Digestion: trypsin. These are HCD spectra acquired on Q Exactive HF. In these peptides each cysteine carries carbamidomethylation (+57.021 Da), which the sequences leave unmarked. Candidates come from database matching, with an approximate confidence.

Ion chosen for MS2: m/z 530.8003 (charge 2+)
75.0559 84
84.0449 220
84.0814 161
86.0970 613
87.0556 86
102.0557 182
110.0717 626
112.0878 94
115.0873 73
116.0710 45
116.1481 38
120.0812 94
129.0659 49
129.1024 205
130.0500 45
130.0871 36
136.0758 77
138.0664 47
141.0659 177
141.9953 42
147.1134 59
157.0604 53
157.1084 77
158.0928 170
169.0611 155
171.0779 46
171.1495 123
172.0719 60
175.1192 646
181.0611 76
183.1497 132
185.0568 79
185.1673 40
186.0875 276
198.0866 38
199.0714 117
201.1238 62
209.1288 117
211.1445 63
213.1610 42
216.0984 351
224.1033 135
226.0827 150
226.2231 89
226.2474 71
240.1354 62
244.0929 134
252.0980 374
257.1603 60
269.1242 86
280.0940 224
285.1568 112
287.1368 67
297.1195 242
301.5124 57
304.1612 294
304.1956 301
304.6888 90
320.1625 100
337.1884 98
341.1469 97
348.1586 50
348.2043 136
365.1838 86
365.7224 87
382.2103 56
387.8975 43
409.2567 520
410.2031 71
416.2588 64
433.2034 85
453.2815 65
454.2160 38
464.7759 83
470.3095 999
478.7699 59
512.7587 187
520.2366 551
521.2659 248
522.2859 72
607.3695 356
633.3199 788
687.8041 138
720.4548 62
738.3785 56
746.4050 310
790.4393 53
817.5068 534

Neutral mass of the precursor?
By the relation M = (m/z − 1.00728) × 2, M is 1059.586 Da.

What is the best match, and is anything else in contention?
NEPLHPVVR (99%)

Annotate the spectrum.
84.0449,imm. E-H2O
86.0970,imm. L/I
87.0556,a1+
102.0557,imm. E
110.0717,imm. H
112.0878,imm. R-NH3
157.1084,y1-H2O+
158.0928,y1-NH3+
175.1192,y1+
216.0984,a2+
226.0827,b2-H2O+
244.0929,b2+
257.1603,y2-NH3+
341.1469,b3+
348.2043,int PLH
409.2567,y7++
453.2815,y4-NH3+
464.7759,y8-H2O++
470.3095,y4+
522.2859,p-NH3++
607.3695,y5+
720.4548,y6+
817.5068,y7+

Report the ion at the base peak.
The peak at m/z 470.3095 is y4+: the last 4 residues (PVVR), charge 1+.

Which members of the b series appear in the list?
b2 and b3.